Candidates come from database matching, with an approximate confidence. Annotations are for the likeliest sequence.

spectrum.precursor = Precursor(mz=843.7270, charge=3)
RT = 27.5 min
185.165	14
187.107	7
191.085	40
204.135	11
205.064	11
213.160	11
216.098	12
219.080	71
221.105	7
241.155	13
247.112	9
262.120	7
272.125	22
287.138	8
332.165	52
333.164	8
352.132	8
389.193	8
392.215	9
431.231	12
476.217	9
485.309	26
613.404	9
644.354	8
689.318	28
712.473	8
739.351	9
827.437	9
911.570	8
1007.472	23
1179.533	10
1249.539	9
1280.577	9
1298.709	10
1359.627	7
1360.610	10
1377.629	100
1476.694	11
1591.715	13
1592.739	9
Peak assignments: [(204.135, "y2 +GK"), (392.215, "y4 +ST"), (1007.472, "y9"), (1179.533, "y11 +GD"), (1280.577, "y12 +T"), (1377.629, "y13 +P"), (689.318, "y13(2+)"), (1476.694, "y14 +V"), (1591.715, "y15 +D"), (219.080, "b2 +SM"), (332.165, "b3 +L"), (431.231, "b4 +V"), (187.107, "y2-17"), (1359.627, "y13-18"), (1360.610, "y13-17"), (191.085, "a2"), (185.165, "int(LV-28)"), (205.064, "int(M[Oxidation]G)"), (213.160, "int(LV)"), (216.098, "int(TN)"), (247.112, "int(VM[Oxidation])"), (262.120, "int(GFG)"), (272.125, "int(GVD)"), (352.132, "int(M[Oxidation]GF)")]
First choice: SMLVM[Oxidation]GFGVDVPTGDTNERDSTGK
Conf.: highly likely
Could also be: none in contention
Modified residues: oxidation on M5 | Molecular formula: C104H169N29O40S2 | Monoisotopic mass: 2528.1523 Da | Precursor error: +2.7 ppm | Bond coverage: 11 of 23 | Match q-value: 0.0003 | From protein: Transporter (NITMOv2_1616, A0A0K2GAS0) | Taxon: Nitrospira moscoviensis | Measured neutral mass: 2528.159 Da | Order not fixed by the main ion series: S1-M2, M5-V9, G14-D15, T16-D20, S21-T22, G23-K24

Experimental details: organism=Nitrospira moscoviensis. Experimental condition: strain: M-1; genome: NZ_CP011801.1; material: cells; medium: NOB mineral salts medium with nitrite; setting: membrane bioreactor, steady state; extract: membrane protein fraction (DDM solubilised). Proteolysis: trypsin. Note that the instrument was Q Exactive.